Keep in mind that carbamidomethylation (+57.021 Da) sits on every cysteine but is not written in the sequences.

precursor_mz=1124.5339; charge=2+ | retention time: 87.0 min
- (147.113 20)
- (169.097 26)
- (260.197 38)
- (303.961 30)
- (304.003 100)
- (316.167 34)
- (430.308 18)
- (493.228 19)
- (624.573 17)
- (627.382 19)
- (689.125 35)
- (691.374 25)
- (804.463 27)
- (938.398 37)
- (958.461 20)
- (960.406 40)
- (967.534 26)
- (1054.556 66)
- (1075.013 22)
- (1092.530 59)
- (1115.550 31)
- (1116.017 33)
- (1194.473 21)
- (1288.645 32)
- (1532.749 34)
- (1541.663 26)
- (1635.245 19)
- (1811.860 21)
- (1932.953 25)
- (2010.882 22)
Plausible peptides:
  PAFGTNQEDYASYIM[Oxidation]NGIIK - 0.99
PTMs: oxidation on M15
Monoisotopic mass: 2247.0518 Da
Precursor error: +0.7 ppm
Matched intensity: 53%
Cleavages seen: 11 of 19
Protein: Vesicle-fusing ATPase (NSF, A0A3Q1LSE5)
Protein positions: 490-509
Residues the ladder does not order: P1-A2, G4-Q7, E8-D9, Y10-A11, M15-N16, G17-I18
Assignments: 147.11 (y1); 260.20 (y2); 430.31 (y4); 691.37 (y6); 804.46 (y7); 967.53 (y8); 1054.56 (y9); 1288.65 (y11); 1532.75 (y13); 169.10 (b2); 316.17 (b3); 960.41 (b9); 627.38 (y6-CH4SO); 1092.53 (p-CH4SO 2+); 1116.02 (p-NH3 2+)

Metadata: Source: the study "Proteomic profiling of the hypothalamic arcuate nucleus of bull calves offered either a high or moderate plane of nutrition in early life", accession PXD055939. Species: Bos taurus. Conditions of this sample: material: hypothalamic arcuate nucleus. The enzyme used for digestion was trypsin. Tandem mass spectra were obtained on Q Exactive HF by means of HCD fragmentation.